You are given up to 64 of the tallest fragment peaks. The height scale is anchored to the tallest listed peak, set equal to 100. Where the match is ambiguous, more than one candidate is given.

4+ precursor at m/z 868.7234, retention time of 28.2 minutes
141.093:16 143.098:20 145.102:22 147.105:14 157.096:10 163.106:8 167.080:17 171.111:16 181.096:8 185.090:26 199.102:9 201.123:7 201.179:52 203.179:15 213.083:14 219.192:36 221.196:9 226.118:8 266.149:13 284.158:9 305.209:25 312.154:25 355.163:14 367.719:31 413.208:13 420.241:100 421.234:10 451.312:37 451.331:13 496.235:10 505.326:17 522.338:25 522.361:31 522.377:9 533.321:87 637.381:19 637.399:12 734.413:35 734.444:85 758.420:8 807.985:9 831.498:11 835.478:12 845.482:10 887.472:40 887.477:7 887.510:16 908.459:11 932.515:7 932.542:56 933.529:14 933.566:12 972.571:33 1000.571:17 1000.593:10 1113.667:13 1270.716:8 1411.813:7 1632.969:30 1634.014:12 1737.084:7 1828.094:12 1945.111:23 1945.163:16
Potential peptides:
1) (+304.21)-DLPQELLSK(+304.21)PVDPSPSVEPTPDAK(+304.21) (0.99)
Modifications: an iTRAQ 8-plex tag on the N-terminus, an iTRAQ 8-plex tag on K9 and an iTRAQ 8-plex tag on K24; Formula: C134[13C]21H255N36[15N]3O49; Intensity explained: 51%; Cleavages seen: 14 of 23; From protein: allene-oxide cyclase (Ahy_B10g105960, A0A444X9B6); Measured neutral mass: 3470.864 Da
Explained peaks: {"451.312": "y1", "522.361": "y2", "637.381": "y3", "734.444": "y4", "367.719": "y4²⁺", "835.478": "y5", "932.542": "y6", "420.241": "b1", "533.321": "b2", "758.420": "b4", "887.477": "b5", "1000.571": "b6", "1113.667": "b7", "1632.969": "b9", "972.571": "b12²⁺", "1270.716": "b18²⁺", "807.985": "b9-H2O²⁺", "505.326": "a2", "201.123": "internal LS", "226.118": "internal PQ", "266.149": "internal PSV-H2O", "284.158": "internal PSV", "312.154": "internal PVD", "355.163": "internal PQE"}

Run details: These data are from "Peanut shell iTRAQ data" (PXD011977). The sample was prepared from Arachis hypogaea. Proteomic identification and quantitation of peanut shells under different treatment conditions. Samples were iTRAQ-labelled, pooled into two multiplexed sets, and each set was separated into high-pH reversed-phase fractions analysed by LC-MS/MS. Conditions of this sample: run type: fraction series; material: shell; extract: high-pH reversed-phase peptide fraction; itraq channels: mixed treatment conditions. Proteolysis was carried out with trypsin. Instrument of acquisition: TripleTOF 5600.